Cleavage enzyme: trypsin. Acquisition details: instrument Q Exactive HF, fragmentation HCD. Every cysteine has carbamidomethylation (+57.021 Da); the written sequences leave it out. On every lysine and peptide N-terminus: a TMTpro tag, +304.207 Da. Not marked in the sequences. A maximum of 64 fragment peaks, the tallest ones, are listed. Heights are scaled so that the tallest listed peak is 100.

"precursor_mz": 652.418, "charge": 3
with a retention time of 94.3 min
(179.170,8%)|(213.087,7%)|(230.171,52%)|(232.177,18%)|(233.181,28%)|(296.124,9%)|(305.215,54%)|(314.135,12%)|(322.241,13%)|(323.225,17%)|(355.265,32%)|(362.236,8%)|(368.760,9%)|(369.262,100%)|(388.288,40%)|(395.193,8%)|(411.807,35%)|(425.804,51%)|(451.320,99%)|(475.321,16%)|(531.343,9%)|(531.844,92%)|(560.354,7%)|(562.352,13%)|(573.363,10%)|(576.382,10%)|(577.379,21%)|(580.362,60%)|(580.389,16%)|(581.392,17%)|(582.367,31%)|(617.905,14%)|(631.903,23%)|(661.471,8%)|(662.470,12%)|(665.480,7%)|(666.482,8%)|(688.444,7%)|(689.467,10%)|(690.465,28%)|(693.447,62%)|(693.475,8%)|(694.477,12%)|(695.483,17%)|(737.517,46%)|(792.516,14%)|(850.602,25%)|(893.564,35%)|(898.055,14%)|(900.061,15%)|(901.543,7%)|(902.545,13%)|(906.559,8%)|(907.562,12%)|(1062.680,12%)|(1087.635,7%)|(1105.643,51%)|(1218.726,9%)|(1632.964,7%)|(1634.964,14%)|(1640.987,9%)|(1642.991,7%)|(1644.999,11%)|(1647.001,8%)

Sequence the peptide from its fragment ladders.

The neutral mass is 1954.232 Da for the 3+ precursor at m/z 652.418.

y series, read from the C-terminus, starting from water plus a proton (19.018):
y1 451.320: +432.302 = K(+304.21)
y2 580.362: +129.042 = E
y3 693.447: +113.085 = L/I
y4 792.516: +99.069 = V
y5 893.564: +101.048 = T
y7 1105.643: +212.079 = possibly D + P
y8 1218.726: +113.083 = L/I
What is left from the last y ion to MH+: 736.51 = K(+304.21) with the terminal +304.21

b ladder as read from the N-terminus, with a proton (1.007) as the base:
b1 737.517: +736.510 = K(+304.21) with the terminal +304.21
b2 850.602: +113.085 = L/I
b4 1062.680: +212.078 = possibly D + P

These steps get as far as KL{212.078}TVLEK, leaving the gaps open. I and L are not distinguished.

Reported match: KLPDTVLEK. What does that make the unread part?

PD weighs 212.080, for the gap of 212.078.
Whole peptide: calculated 1954.228 Da, measured 1954.232.

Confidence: 99%
What each peak is:
- 451.320: y1
- 580.362: y2
- 693.447: y3
- 792.516: y4
- 893.564: y5
- 1105.643: y7
- 1218.726: y8
- 737.517: b1
- 369.262: b1^2+
- 850.602: b2
- 425.804: b2^2+
- 1062.680: b4
- 531.844: b4^2+
- 582.367: b5^2+
- 631.903: b6^2+
- 688.444: b7^2+
- 562.352: y2-H2O
- 1087.635: y7-H2O
- 573.363: b5-H2O^2+
- 213.087: internal PD
- 296.124: internal PDT-H2O
- 314.135: internal PDT
- 305.215: tag ion